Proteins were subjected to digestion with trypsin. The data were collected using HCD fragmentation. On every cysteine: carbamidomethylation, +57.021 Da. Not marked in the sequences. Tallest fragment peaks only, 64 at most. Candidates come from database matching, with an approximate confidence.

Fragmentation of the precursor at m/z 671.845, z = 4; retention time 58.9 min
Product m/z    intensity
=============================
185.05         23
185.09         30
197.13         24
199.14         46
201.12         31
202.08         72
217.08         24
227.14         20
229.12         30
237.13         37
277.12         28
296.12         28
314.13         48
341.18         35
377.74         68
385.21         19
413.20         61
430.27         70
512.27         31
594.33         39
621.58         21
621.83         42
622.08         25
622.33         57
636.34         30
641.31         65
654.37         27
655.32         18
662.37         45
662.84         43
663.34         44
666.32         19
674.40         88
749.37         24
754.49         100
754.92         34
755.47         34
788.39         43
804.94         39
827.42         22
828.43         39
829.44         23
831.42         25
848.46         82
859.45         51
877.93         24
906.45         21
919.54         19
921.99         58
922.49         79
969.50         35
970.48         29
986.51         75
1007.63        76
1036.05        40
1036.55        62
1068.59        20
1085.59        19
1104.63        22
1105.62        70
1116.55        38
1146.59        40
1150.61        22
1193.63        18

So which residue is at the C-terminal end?
Lysine [K].

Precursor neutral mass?
Multiplying (m/z − 1.00728) by 4 gives a neutral mass of 2683.351 Da.

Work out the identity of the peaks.
y13^2 (674.40); y16^2 (848.46); y17^2 M+1 (922.49); y10 (1007.63); y18^2 (986.51); b2 (202.08); y4 (430.27); y7^2 (377.74); int PSEVVE (641.31); y19^2 M+1 (1036.55); int PSEV (413.20); y17^2 (921.99); y23^4 M+3 (622.33); int PSE (314.13); y23^4 M+1 (621.83); y19^2 (1036.05); y23^3 (828.43); y15^2 (804.94); int PDKPGV (594.33); int PDK (341.18); int PSEVV (512.27); int PSE-H2O (296.12); y23^4 M+2 (622.08); b2-NH3 (185.05); y23^4 (621.58); y20^2 (1085.59)

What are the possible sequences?
1. SNPSEVVEFSTCPDKPGVPVKPSVK (99%)